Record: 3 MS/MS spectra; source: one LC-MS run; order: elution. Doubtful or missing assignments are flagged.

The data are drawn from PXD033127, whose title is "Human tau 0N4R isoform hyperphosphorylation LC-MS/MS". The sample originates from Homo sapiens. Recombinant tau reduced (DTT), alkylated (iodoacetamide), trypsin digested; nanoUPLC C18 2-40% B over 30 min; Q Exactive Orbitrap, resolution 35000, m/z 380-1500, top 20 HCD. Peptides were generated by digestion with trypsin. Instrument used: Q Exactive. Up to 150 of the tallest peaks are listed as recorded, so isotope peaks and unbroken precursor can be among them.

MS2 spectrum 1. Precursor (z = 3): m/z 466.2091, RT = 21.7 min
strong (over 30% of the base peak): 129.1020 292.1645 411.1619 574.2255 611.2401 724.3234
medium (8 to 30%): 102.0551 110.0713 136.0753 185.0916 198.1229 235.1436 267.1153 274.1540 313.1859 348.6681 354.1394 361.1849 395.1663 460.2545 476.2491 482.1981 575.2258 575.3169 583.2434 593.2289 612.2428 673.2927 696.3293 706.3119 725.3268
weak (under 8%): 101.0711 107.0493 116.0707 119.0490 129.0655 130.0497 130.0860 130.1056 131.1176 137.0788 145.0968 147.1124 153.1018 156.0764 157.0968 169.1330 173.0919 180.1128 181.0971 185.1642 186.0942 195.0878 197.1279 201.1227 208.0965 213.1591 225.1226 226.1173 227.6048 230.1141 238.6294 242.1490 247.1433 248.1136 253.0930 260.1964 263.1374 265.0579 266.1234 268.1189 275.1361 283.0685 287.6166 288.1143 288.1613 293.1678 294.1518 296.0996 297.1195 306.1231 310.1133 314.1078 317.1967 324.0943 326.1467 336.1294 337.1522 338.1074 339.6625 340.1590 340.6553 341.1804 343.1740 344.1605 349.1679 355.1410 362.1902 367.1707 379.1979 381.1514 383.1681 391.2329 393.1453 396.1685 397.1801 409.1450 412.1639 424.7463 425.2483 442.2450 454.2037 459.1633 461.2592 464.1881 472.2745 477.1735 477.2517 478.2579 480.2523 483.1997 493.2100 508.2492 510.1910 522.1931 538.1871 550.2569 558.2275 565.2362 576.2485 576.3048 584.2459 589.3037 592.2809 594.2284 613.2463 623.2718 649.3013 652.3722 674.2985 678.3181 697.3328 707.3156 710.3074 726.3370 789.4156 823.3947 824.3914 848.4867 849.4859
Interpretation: TDHGAEIVYKS[+79.9663]P
Estimated probability: 99%
Alternatives: nothing close
Mods: phosphorylation on S11
Molecular formula: C58H90N15O23P
Calculated monoisotopic mass: 1395.6072 Da
Protein match: Microtubule-associated protein tau (MAPT, P10636)
Protein's organism: Homo sapiens
Precursor neutral mass: 1395.605 Da
Residues whose order the peaks leave open: T1-H3, Y9-K10
Peaks accounted for: 101.07 int(GA-CO), 102.06 imm E, 110.07 imm H, 116.07 y1, 129.07 int(GA), 136.08 imm Y, 137.08 imm Y iso1, 157.10 y3-H3PO4^2, 185.09 y2-H3PO4, 185.16 int(IV-CO), 186.09 y2-H3PO4 iso1, 195.09 int(HG), 213.16 int(IV), 235.14 int(VY-CO), 238.63 y4-H3PO4^2, 253.09 int(DH), 263.14 int(VY), 265.06 y2-H2O, 266.12 int(HGA), 283.07 y2, 287.62 y4^2, 288.16 y5-H3PO4^2, 292.16 int(YK), 293.17 int(YK) iso1, 296.10 int(KS[+79.9663]), 297.12 b6-H2O^2, 306.12 b6^2, 310.11 int(DHG), 313.19 y3-H3PO4, 326.15 a3, 336.13 b3-H2O, 337.15 y5^2, 354.14 b3, 355.14 b3 iso1, 381.15 int(DHGA), 383.17 a4, 391.23 int(VYK), 395.17 int(HGAE), 396.17 int(HGAE) iso1, 411.16 b4, 412.16 b4 iso1, 454.20 a5, 459.16 int(YKS[+79.9663]), 464.19 b5-H2O, 476.25 y4-H3PO4, 477.25 y4-H3PO4 iso1, 478.26 y4-H3PO4 iso2, 482.20 b5, 483.20 b5 iso1, 558.23 int(VYKS[+79.9663]), 574.23 y4, 575.23 y4 iso1, 575.32 y5-H3PO4, 583.24 a6, 584.25 a6 iso1, 593.23 b6-H2O, 594.23 b6-H2O iso1, 611.24 b6, 612.24 b6 iso1, 613.25 b6 iso2, 673.29 y5, 674.30 y5 iso1, 696.33 a7, 697.33 a7 iso1, 706.31 b7-H2O, 707.32 b7-H2O iso1, 724.32 b7, 725.33 b7 iso1, 726.34 b7 iso2, 823.39 b8, 824.39 b8 iso1

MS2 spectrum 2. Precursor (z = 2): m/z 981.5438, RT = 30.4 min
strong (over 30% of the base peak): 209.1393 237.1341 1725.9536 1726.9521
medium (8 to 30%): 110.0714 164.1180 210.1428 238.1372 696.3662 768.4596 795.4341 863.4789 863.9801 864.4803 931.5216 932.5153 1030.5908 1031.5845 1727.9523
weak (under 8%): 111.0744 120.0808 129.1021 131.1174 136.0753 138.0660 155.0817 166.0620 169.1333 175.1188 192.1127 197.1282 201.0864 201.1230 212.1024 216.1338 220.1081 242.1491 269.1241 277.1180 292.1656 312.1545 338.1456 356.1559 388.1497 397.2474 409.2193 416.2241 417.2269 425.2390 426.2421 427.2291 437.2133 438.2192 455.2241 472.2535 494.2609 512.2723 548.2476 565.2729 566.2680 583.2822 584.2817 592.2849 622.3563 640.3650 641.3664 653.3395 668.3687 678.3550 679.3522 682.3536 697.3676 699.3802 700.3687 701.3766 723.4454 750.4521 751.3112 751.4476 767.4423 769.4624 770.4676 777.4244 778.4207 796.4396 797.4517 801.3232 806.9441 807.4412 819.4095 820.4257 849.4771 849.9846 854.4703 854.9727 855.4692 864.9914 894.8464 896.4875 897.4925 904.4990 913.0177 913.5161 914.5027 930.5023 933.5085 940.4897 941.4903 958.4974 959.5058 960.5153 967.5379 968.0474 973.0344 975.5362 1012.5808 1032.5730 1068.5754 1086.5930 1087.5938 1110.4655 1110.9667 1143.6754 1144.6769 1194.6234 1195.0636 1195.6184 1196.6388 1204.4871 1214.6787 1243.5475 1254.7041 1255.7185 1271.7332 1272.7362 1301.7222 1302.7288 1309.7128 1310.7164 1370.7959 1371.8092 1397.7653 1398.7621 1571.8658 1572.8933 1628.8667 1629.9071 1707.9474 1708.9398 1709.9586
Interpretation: HVPGGGSVQIVYKPVDLS[-18.0106]K
Estimated probability: 55%
Alternatives: HVPGGGSVQIVYKPVD[-18.0106]LSK, probability 25%
Too few site-determining ions to place the modification firmly.
Precursor neutral mass: 1961.073 Da
Peaks accounted for, taking the likeliest candidate: 110.07 imm H, 111.07 imm H iso1, 129.10 y1-H2O, 136.08 imm Y, 155.08 int(PG), 169.13 int(VP-CO), 197.13 int(VP), 209.14 a2, 210.14 a2 iso1, 212.10 int(PGG), 216.13 y2, 237.13 b2, 238.14 b2 iso1, 242.15 int(QI), 269.12 int(PGGG), 292.17 int(YK), 312.15 int(PVD), 356.16 int(PGGGS), 425.24 int(PVDL), 426.24 int(PVDL) iso1, 455.22 int(PGGGSV), 494.26 int(PVDLS[-18.0106]), 592.28 b7, 622.36 y6-H2O, 640.37 y6, 641.37 y6 iso1, 750.45 y7-H2O, 768.46 y7, 769.46 y7 iso1, 770.47 y7 iso2, 819.41 b9, 854.47 y17-H2O^2, 854.97 y17-NH3^2, 855.47 y17-NH3^2 iso1, 863.48 y17^2, 863.98 y17^2 iso1, 864.48 y17^2 iso2, 904.50 y18-NH3^2, 913.02 y18^2, 913.52 y8-H2O, 914.50 y8-NH3, 931.52 y8, 973.03 precursor-NH3^2, 1012.58 y9-H2O, 1030.59 y9, 1143.68 y10, 1144.68 y10 iso1, 1194.62 b12, 1195.62 b12 iso1, 1254.70 y11-NH3, 1271.73 y11, 1272.74 y11 iso1, 1370.80 y12, 1371.81 y12 iso1, 1571.87 y15, 1707.95 y17-H2O, 1708.94 y17-H2O iso1, 1725.95 y17, 1726.95 y17 iso1, 1727.95 y17 iso2

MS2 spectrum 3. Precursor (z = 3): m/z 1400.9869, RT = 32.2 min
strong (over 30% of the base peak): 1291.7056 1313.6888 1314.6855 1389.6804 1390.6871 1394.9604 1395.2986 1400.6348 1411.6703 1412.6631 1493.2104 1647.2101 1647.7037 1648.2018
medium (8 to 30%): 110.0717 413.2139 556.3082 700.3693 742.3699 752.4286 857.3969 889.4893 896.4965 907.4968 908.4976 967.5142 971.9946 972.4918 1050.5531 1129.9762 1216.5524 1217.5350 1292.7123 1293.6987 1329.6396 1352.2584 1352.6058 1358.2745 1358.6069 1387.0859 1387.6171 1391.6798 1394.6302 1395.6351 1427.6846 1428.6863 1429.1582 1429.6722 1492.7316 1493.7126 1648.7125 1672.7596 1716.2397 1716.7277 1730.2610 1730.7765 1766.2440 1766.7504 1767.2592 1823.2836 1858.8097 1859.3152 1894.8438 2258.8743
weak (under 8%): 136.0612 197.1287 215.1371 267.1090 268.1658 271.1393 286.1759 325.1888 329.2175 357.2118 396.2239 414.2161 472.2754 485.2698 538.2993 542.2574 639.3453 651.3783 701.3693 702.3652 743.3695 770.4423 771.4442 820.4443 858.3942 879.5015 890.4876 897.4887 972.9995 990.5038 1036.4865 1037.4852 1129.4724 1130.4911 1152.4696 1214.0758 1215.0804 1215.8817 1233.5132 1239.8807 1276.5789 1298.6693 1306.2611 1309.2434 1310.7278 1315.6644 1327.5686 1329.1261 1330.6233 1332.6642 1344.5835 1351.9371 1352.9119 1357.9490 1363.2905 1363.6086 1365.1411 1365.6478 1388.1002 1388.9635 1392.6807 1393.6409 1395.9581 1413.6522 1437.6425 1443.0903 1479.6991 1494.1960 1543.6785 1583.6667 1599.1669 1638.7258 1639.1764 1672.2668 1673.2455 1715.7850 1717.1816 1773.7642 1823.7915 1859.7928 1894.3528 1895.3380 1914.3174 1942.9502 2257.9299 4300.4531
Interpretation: LTAAQALTHPFFEPFRDPEEETEAQQPFDDSLEHEK picked at isotope +1
Estimated probability: 55%
Alternatives: LTAAQALTHPFFEPFRDPEEETEAQ[+0.9840]QPFDDSLEHEK, probability 30%
The extra dalton could be deamidation or an isotope peak.
Protein match: Mitogen-activated protein kinase 13 (MAPK13, O15264)
Protein's organism: Homo sapiens
Precursor neutral mass: 4199.939 Da (M+1 peak)
Peaks accounted for, taking the likeliest candidate: 110.07 imm H, 197.13 b2-H2O, 215.14 b2, 268.17 b3-H2O, 271.14 int(AAQ), 286.18 b3, 329.22 a4, 357.21 b4, 413.21 y3, 414.22 y3 iso1, 485.27 b5, 538.30 b6-H2O, 542.26 y4, 556.31 b6, 651.38 b7-H2O, 742.37 y6, 743.37 y6 iso1, 752.43 b8-H2O, 770.44 b8, 771.44 b8 iso1, 857.40 y7, 858.39 y7 iso1, 879.50 a9, 889.49 b9-H2O, 890.49 b9-H2O iso1, 907.50 b9, 908.50 b9 iso1, 971.99 b17^2, 972.49 b17^2 iso1, 973.00 b17^2 iso2, 1129.47 y19^2, 1129.98 y19^2 iso1, 1214.08 b21^2, 1216.55 y10, 1298.67 b12, 1327.57 y11-NH3, 1329.13 b23^2, 1344.58 y11, 1387.09 y23^2, 1394.63 precursor-H2O^3, 1394.96 precursor-NH3^3, 1395.30 precursor-NH3^3 iso1, 1395.64 precursor-NH3^3 iso2, 1395.96 precursor-NH3^3 iso3, 1428.69 b25^2, 1443.09 y24-NH3^2, 1492.73 b26^2, 1543.68 y13, 1638.73 y27-NH3^2, 1647.21 y27^2, 1647.70 y27^2 iso1, 1648.20 y27^2 iso2, 1648.71 y27^2 iso3, 1672.27 b29^2, 1672.76 b29^2 iso1, 1715.79 y28^2, 1766.24 y29^2, 1766.75 y29^2 iso1, 1767.26 y29^2 iso2, 1773.76 y15, 1894.35 b33^2, 1894.84 b33^2 iso1, 1895.34 b33^2 iso2, 1942.95 b17, 2257.93 y19